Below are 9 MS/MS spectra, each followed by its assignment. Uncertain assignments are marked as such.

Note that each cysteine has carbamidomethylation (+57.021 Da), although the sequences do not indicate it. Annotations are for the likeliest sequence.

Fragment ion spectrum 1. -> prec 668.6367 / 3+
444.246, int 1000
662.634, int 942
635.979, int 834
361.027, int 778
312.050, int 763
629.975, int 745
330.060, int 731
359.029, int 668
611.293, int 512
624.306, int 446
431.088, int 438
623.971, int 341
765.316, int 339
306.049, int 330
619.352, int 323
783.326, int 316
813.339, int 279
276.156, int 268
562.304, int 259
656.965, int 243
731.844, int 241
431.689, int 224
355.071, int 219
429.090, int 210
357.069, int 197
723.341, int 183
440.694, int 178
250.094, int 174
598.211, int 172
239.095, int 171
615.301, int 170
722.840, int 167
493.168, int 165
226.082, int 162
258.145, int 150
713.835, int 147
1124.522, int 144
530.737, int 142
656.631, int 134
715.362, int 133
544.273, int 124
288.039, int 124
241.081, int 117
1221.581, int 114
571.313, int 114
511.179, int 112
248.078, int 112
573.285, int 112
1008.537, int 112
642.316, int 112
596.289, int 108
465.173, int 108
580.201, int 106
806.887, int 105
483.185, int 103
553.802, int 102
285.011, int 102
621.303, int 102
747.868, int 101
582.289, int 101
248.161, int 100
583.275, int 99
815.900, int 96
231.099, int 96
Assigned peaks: nothing assigned
Proposed sequence: no confident match

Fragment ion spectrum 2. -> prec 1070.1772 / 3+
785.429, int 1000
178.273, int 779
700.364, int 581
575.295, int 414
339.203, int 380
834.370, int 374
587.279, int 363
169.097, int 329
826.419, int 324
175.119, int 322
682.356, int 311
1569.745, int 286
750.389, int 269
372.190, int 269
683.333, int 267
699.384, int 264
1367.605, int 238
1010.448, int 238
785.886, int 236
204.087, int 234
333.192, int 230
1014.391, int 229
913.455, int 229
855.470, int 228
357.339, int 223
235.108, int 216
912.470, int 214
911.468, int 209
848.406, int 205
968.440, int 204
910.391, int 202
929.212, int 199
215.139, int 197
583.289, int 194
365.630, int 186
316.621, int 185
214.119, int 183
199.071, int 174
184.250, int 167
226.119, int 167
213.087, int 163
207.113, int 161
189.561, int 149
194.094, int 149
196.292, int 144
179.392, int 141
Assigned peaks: nothing assigned
Proposed sequence: no confident match

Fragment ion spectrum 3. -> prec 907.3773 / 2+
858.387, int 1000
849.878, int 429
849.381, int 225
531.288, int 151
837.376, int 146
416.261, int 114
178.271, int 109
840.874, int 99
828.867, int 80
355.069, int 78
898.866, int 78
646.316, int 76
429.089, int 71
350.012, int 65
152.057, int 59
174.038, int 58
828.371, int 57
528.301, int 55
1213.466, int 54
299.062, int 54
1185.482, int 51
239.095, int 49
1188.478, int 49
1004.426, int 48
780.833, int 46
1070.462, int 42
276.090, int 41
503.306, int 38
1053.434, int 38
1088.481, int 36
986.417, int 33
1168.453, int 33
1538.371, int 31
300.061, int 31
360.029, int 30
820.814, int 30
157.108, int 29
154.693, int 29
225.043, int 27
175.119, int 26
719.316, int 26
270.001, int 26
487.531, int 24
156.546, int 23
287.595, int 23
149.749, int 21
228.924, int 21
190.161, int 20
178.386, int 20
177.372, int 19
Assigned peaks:
y1-18: 157.11
y1: 175.12
y3: 416.26
b5: 528.30
y4: 531.29
y5: 646.32
y14-17(2+): 820.81
prec-98(2+): 858.39
prec-17(2+): 898.87
y8-18: 986.42
y8: 1004.43
b10-98: 1070.46
b11-98: 1185.48
y10-98: 1188.48
Proposed sequence: RGTGRS(ph)DENDDDLQR, probability 0.95
Precursor error: +0.7 ppm
Cleavages seen: 6 of 14

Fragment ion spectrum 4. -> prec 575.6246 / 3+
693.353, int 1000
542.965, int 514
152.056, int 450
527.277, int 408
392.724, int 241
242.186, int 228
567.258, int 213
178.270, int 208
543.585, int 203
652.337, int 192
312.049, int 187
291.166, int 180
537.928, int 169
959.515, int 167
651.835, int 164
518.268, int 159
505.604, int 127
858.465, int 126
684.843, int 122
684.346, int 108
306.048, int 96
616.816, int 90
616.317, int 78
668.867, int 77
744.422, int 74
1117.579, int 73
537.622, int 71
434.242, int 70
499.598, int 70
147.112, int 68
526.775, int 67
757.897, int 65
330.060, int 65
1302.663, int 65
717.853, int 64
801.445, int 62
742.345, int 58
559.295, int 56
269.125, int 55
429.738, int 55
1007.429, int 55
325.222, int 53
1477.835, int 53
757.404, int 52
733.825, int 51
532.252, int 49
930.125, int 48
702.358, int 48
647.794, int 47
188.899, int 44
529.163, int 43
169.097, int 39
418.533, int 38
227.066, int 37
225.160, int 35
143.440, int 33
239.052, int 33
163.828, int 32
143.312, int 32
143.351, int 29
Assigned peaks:
y1: 147.11
b2-17: 225.16
b2: 242.19
y3: 291.17
b3-98: 325.22
y9(2+): 429.74
y16(3+): 537.93
prec-98(3+): 542.97
y12(2+): 559.30
y13(2+): 616.32
y13(2+) M+1: 616.82
y14(2+): 651.84
y14(2+) M+1: 652.34
b14-98(2+): 668.87
y15-98(2+): 693.35
b14(2+): 717.85
y15-17(2+): 733.83
y15(2+): 742.35
y7: 744.42
y16-98(2+): 757.40
y16-98(2+) M+1: 757.90
y8: 801.45
y9: 858.47
y10: 959.52
y12: 1117.58
y14: 1302.66
Proposed sequence: IKT(ph)ANSATGGPKLDGSK, probability 0.99
Precursor error: +0.8 ppm
Cleavages seen: 11 of 16

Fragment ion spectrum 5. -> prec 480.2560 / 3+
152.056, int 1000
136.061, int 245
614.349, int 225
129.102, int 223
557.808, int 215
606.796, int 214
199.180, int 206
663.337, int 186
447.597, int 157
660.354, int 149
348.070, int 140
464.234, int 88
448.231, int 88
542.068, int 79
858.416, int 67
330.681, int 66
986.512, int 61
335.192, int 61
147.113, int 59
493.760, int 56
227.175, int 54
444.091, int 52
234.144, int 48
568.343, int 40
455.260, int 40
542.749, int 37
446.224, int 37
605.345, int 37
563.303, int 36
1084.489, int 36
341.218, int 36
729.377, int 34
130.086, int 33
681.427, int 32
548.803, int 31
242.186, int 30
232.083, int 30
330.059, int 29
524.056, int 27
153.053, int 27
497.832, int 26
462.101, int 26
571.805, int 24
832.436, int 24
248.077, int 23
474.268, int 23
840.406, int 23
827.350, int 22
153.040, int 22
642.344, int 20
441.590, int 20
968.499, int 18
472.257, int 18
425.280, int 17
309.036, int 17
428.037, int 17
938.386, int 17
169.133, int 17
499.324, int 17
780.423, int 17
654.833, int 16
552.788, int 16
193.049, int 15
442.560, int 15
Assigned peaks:
y1-18: 129.10
y1-17: 130.09
y1: 147.11
b3-18(2+): 169.13
a2: 199.18
b2: 227.18
y2: 234.14
b4(2+): 242.19
y6(2+): 330.68
y3: 335.19
b6-98(2+): 341.22
y11(3+): 442.56
y4-18: 446.22
prec-98(3+): 447.60
y4: 464.23
y9-98(2+): 493.76
int(LKKE): 499.32
y9(2+): 542.75
b9(2+): 552.79
y10-98(2+): 557.81
y5: 563.30
y10(2+): 606.80
y11-98(2+): 614.35
y6-18: 642.34
y6: 660.35
y11(2+): 663.34
b6-98: 681.43
y7-98: 729.38
y7: 827.35
y8-18: 938.39
y9-98: 986.51
y9: 1084.49
Proposed sequence: ILKKES(ph)PVETSK, probability 0.99
Precursor error: -1.3 ppm
Cleavages seen: 11 of 11

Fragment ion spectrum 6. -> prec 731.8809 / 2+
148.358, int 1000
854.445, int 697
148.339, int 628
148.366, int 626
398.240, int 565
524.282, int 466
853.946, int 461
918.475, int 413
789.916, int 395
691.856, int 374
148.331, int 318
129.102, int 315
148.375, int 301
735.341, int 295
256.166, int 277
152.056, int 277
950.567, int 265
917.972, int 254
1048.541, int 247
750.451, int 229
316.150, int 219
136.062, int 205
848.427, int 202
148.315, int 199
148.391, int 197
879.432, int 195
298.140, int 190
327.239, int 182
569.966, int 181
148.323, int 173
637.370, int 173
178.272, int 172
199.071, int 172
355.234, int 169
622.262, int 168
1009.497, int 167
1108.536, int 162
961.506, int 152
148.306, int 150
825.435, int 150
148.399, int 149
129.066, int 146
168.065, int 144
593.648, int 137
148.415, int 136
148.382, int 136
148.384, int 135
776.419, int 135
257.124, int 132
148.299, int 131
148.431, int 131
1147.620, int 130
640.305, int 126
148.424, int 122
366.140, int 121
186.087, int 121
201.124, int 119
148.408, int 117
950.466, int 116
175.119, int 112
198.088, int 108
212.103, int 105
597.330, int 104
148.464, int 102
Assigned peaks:
y1-18: 129.10
b2-18: 199.07
b3-18: 298.14
b3: 316.15
y4: 398.24
y6-98: 524.28
b6-18: 597.33
y6: 622.26
y7-98: 637.37
y7: 735.34
y8-98: 750.45
y8: 848.43
y10-98: 950.57
y9: 961.51
y10: 1048.54
y11: 1147.62
Proposed sequence: ESVVSLILGS(ph)PPGK, probability 0.99
Precursor error: -0.5 ppm
Cleavages seen: 7 of 13

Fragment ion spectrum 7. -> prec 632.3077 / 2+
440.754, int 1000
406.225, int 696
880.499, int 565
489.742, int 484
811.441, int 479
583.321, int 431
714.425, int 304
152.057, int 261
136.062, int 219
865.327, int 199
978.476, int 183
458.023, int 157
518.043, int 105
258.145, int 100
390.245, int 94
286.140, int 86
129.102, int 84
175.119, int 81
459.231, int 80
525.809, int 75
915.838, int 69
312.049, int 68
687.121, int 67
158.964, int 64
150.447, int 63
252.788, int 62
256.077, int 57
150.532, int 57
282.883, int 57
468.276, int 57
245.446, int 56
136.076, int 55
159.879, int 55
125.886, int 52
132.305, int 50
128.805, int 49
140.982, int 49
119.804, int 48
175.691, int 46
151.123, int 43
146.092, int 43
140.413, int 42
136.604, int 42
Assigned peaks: nothing assigned
Proposed sequence: none found

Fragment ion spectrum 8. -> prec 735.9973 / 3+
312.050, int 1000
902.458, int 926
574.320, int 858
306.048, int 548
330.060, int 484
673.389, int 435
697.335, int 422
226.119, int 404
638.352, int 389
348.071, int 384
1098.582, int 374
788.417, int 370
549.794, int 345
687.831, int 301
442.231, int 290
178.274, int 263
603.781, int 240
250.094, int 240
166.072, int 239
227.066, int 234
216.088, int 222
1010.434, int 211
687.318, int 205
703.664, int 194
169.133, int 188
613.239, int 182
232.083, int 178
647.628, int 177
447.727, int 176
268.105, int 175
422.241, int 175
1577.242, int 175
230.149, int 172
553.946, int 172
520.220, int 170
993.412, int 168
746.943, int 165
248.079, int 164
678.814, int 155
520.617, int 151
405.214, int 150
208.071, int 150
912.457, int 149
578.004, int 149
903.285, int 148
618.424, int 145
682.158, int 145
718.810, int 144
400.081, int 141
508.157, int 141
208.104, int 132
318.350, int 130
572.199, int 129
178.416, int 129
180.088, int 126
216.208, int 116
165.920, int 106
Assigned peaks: nothing assigned
Proposed sequence: unassigned

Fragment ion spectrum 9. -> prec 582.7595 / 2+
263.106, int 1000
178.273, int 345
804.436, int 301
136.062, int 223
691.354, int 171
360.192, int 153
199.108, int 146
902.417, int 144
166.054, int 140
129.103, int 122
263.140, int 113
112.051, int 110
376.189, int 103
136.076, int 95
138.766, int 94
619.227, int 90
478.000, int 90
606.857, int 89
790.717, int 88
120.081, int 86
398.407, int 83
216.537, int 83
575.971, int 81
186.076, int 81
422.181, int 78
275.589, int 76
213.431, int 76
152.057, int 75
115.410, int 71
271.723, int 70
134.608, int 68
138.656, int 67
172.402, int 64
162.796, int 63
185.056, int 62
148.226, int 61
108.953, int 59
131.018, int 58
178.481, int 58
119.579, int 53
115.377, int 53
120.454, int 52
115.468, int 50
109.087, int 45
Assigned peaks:
y1: 166.05
y2-64: 199.11
y2: 263.11
y3: 376.19
b5-98: 422.18
b6: 619.23
b8-98: 691.35
b9-98: 804.44
b9: 902.42
Proposed sequence: AGSHS(ph)VGLLPM(ox), probability 0.60 / AGS(ph)HSVGLLPM(ox), probability 0.35

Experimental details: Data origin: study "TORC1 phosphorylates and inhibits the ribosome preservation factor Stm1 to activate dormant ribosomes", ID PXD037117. Species in the dataset: Saccharomyces cerevisiae and Homo sapiens. MS used: Orbitrap Fusion Lumos.